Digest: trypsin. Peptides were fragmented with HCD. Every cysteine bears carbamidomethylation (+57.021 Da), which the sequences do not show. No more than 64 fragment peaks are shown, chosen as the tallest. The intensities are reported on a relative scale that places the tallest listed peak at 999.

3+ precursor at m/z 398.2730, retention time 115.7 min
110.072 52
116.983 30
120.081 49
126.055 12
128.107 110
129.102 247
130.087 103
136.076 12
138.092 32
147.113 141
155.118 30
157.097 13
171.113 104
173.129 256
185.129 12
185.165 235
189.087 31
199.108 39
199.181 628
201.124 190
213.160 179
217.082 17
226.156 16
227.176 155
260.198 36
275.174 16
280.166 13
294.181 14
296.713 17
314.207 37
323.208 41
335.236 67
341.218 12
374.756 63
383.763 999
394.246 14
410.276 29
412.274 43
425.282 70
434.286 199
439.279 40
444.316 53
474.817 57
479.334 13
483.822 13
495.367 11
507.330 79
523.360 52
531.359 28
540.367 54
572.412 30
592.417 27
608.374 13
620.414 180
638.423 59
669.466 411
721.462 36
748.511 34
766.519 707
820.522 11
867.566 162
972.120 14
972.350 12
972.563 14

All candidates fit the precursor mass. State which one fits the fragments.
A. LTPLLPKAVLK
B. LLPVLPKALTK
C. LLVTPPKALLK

Option: C; peptide: LLVTPPKALLK.

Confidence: 0.99
Assigned peaks: 129.10 y1-18 | 130.09 y1-17 | 147.11 y1 | 171.11 internal TP-28 | 173.13 internal VT-28 | 185.13 internal AL | 185.17 internal LV-28 | 199.11 internal TP | 199.18 a2 | 201.12 internal VT | 213.16 internal LV | 226.16 internal PK | 227.18 b2 | 260.20 y2 | 314.21 internal LVT | 323.21 internal PPK | 335.24 y6^2+ | 383.76 y7^2+ | 394.25 internal PPKA | 410.28 internal PKAL | 425.28 y8-18^2+ | 434.29 y8^2+ | 444.32 y4 | 474.82 y9-18^2+ | 483.82 y9^2+ | 507.33 internal PPKAL | 523.36 internal PKALL | 531.36 y10-18^2+ | 540.37 y10^2+ | 572.41 y5 | 620.41 internal PPKALL | 669.47 y6 | 766.52 y7 | 820.52 b8 | 867.57 y8